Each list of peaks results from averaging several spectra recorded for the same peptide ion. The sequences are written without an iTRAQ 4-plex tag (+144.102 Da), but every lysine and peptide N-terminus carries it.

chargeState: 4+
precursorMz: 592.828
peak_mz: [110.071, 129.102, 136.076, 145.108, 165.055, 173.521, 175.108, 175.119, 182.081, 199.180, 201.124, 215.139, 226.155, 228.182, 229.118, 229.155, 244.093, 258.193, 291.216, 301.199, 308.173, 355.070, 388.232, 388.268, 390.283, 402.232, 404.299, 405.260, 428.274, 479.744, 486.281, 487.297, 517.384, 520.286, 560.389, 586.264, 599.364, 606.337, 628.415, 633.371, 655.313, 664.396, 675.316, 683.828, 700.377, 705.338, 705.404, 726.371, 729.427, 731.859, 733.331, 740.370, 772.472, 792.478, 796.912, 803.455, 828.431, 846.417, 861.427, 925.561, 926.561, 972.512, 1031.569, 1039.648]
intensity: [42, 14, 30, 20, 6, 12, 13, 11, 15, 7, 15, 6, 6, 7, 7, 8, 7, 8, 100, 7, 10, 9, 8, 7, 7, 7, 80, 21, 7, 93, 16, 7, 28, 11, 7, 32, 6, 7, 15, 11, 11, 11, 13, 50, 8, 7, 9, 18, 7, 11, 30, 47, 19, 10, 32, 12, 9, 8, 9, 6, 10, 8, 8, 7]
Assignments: 291.216 -> y1 +K; 404.299 -> y2 +L; 517.384 -> y3 +L; 486.281 -> b3 +NLN; 599.364 -> b4 +L; 828.431 -> b6 +ND; 655.313 -> b10(2+); 683.828 -> b11(2+) +G; 740.370 -> b12(2+) +L; 796.912 -> b13(2+) +L; 628.415 -> y4-NH3; 675.316 -> b11-NH3(2+); 731.859 -> b12-NH3(2+); 308.173 -> int(HGL); 110.071 -> imm. H; 145.108 -> whole tag
First choice: NLNLNDESQHGLLMQLLK
How sure: 0.99
Matched intensity: 45%
Bond coverage: 10 of 17

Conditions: The sample material stems from Plasmodium falciparum. Which fragmentation method? HCD.